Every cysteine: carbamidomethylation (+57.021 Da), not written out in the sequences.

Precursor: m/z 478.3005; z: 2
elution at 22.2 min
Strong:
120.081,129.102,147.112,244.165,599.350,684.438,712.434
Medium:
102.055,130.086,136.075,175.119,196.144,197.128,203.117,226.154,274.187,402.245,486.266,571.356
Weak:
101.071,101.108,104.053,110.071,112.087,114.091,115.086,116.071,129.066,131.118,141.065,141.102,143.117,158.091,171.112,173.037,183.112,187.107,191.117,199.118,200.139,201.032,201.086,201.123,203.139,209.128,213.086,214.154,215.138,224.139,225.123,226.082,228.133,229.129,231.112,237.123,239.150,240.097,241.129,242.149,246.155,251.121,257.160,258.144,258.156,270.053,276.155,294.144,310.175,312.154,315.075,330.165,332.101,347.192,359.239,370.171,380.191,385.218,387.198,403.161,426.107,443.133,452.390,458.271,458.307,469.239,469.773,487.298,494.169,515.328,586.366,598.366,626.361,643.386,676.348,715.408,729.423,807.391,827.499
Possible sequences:
1. TREVLLPK: 99%
Modified residues: none | Elemental formula: C43H78N12O12 | Theoretical neutral mass: 954.5862 Da | Mass error: +0.2 ppm | Explained intensity: 46% | Cleavages seen: 6 of 7 | Species: Equus caballus | Order not shown by the fragments: T1-R2
Annotated peaks:
y2	244.165
b5	599.350
y1-H2O	129.102
y1	147.112
a6	684.438
b6	712.434
a5	571.356
y2-H2O	226.154
y1-NH3	130.086
b4	486.266
imm E	102.055
b2-NH3	241.129
a4	458.271
int REV	385.218
imm K	101.108
b4-NH3	469.239
imm R-NH3	112.087
b3	387.198
b3-NH3	370.171
b2	258.156

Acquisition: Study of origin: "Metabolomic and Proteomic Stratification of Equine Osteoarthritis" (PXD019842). The sample was prepared from Equus caballus. Proteolysis: trypsin. What were the spectra measured on? Q Exactive.